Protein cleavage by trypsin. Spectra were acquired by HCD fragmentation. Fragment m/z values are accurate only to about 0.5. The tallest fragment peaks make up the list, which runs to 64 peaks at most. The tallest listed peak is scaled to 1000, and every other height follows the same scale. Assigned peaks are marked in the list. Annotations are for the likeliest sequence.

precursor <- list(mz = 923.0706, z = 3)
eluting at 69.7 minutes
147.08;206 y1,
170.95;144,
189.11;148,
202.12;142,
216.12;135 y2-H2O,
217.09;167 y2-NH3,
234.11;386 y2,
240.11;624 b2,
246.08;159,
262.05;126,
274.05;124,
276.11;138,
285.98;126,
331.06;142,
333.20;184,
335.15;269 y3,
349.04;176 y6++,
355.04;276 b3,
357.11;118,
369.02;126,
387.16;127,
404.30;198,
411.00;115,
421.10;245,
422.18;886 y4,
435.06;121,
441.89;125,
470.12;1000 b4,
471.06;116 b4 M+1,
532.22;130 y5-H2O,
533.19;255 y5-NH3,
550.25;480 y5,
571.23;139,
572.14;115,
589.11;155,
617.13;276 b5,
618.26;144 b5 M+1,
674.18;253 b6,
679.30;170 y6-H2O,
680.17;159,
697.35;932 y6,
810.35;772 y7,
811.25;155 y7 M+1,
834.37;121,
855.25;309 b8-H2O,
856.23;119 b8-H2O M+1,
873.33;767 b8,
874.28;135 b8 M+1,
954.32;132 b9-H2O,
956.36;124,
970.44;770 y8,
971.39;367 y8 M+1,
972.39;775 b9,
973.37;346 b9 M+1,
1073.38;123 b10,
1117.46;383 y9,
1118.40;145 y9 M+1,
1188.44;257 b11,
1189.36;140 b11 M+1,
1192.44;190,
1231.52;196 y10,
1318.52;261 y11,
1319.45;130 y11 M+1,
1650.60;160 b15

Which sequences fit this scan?
(-17.03)-QQDDFGKAVTDC(+57.02)TSNFC(+57.02)LFQSTSK (confident, 99%)